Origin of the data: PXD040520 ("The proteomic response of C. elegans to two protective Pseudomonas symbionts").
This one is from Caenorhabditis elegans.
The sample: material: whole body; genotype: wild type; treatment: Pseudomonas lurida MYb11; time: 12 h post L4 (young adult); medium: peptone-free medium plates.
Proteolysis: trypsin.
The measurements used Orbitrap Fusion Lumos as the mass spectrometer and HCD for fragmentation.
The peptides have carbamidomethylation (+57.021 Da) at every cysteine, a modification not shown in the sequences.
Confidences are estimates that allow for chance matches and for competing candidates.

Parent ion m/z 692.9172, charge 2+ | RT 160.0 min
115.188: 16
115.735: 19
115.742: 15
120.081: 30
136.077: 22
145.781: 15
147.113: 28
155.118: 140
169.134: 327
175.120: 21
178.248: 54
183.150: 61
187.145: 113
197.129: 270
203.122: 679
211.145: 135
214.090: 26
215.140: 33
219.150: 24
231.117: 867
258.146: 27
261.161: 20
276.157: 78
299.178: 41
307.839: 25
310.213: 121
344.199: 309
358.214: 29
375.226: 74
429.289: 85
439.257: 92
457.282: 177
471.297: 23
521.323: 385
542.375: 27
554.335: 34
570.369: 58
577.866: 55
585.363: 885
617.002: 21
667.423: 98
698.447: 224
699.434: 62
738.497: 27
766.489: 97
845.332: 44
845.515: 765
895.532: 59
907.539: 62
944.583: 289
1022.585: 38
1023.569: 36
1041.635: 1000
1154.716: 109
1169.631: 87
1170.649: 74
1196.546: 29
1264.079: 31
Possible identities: {"VMLPVFLPLVEK": "99%"}
PTMs: none
Calculated mass: 1383.8200 Da
Precursor error: -0.1 ppm
Matched intensity: 84%
Bonds covered: 9 of 11
Protein: Importin N-terminal domain-containing protein (imb-3, Q9N5V3)
Protein's organism: Caenorhabditis elegans
Peak labels: y1 +K = 147.113 | y2 +E = 276.157 | y3 +V = 375.226 | y5 +PL = 585.363 | y6 +L = 698.447 | y7 +F = 845.515 | y8 +V = 944.583 | y9 +P = 1041.635 | y9^2 = 521.323 | y10 +L = 1154.716 | y10^2 = 577.866 | b2 +VM = 231.117 | b3 +L = 344.199 | y2-H2O = 258.146 | a2 = 203.122 | int. PV-CO = 169.134 | int. LP-CO = 183.150 | int. PV = 197.129 | int. LP = 211.145 | int. FL = 261.161 | int. LPV = 310.213 | int. FLP = 358.214 | int. PLVE = 439.257 | int. LPVF = 457.282 | int. FLPL = 471.297 | int. PVFLP = 554.335 | int. PVFLPL = 667.423 | imm F = 120.081